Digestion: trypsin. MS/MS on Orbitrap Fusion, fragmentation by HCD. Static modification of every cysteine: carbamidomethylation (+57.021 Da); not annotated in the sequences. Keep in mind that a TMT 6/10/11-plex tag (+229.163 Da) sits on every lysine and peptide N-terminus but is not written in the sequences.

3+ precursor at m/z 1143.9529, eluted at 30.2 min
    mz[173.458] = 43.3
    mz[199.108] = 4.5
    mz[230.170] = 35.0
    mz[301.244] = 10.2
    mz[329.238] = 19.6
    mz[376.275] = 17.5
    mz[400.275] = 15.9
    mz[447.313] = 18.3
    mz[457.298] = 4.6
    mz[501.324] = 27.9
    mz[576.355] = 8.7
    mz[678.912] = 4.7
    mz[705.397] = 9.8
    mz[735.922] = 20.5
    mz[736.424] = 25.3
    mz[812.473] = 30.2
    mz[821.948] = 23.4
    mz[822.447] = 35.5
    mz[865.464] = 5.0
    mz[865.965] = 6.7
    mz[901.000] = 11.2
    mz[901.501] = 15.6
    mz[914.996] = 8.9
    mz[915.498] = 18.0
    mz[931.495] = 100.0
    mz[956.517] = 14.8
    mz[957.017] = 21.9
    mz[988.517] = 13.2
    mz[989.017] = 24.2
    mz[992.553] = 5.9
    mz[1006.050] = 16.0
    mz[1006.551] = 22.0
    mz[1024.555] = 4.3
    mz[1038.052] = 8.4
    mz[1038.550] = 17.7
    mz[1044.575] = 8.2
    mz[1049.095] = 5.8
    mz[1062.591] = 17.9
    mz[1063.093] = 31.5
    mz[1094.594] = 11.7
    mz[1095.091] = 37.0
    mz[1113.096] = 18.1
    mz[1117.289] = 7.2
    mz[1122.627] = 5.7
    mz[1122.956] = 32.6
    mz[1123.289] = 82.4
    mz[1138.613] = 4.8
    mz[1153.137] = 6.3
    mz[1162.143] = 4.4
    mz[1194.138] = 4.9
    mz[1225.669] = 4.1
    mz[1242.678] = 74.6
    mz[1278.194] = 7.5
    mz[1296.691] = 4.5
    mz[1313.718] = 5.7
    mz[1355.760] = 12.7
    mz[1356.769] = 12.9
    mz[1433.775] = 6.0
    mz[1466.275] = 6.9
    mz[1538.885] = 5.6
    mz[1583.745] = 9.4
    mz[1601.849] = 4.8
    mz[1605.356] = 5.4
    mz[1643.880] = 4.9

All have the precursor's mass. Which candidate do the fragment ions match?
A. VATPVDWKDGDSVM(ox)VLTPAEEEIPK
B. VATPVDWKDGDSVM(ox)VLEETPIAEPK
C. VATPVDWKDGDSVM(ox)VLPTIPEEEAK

Chosen: C (VATPVDWKDGDSVM(ox)VLPTIPEEEAK).

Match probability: 0.99
Fragment matches: 376.275 y1; 447.313 y2; 576.355 y3; 705.397 y4; 931.495 y6; 1044.575 y7; 1242.678 y9; 1355.760 y10; 1601.849 y12; 329.238 b1; 400.275 b2; 501.324 b3; 812.473 b6; 735.922 b9^2; 821.948 b11^2; 865.464 b12^2; 914.996 b13^2; 988.517 b14^2; 1038.052 b15^2; 1094.594 b16^2; 301.244 a1; 1122.627 precursor-CH4SO^3; 199.108 TP internal; 230.170 whole tag; 736.424 b9^2 iso1; 822.447 b11^2 iso1; 865.965 b12^2 iso1; 915.498 b13^2 iso1; 989.017 b14^2 iso1; 1038.550 b15^2 iso1; 1356.769 y10 iso1